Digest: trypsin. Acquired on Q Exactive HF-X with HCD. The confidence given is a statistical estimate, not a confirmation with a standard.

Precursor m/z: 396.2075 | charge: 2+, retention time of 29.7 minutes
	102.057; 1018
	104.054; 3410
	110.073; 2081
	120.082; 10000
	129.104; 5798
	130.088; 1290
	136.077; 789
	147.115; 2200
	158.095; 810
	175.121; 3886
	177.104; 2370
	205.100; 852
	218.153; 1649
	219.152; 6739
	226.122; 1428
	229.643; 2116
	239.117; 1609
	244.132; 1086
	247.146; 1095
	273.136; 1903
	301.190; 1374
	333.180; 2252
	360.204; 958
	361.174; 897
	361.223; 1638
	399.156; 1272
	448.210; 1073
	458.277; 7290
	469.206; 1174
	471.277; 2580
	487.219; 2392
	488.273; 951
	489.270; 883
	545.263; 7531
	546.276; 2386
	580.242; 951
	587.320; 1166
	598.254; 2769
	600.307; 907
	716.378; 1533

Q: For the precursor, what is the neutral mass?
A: 790.400 Da, obtained as 2 × (m/z − 1.00728).

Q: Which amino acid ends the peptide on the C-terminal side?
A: Lysine, symbol K.

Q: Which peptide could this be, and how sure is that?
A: VFPDGEK [fairly confident]

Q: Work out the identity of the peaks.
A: {"147.115": "y1 +K", "333.180": "y3 +GE", "448.210": "y4 +D", "545.263": "y5 +P", "273.136": "y5²⁺", "247.146": "b2 +VF", "129.104": "y1-H2O", "130.088": "y1-NH3", "219.152": "a2", "399.156": "PDGE internal", "102.057": "Imm-E", "120.082": "Imm-F"}

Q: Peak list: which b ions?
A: b2.

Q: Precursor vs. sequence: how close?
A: Calculated m/z 396.2003 implies an error of +18.1 ppm.